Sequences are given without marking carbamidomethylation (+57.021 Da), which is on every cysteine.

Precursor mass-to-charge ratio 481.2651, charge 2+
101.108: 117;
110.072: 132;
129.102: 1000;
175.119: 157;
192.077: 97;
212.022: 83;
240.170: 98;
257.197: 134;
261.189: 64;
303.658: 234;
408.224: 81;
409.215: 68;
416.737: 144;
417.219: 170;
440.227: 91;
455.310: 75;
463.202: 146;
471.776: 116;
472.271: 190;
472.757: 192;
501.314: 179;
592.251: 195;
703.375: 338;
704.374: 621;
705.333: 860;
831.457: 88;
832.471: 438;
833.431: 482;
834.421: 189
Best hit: KKLEQCR, probability 99%
Molecular formula: C39H72N14O12S
Matched intensity: 35%
Cleavages seen: 4 of 6
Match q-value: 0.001
Organism: Burkholderia thailandensis
Order not shown by the fragments: E4-C6
What each peak is: 101.11 is a(1); 175.12 is y(1); 240.17 is b(2)-NH3; 257.20 is b(2); 417.22 is y(6)++; 472.76 is prec-NH3++; 592.25 is y(4); 705.33 is y(5); 833.43 is y(6)

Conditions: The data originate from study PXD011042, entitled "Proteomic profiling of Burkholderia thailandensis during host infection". The study's record names Homo sapiens and Burkholderia thailandensis. Recorded for this sample: extract: total lysate (input); fraction: gel band 9. The digest was prepared with trypsin. Data acquired on Q Exactive.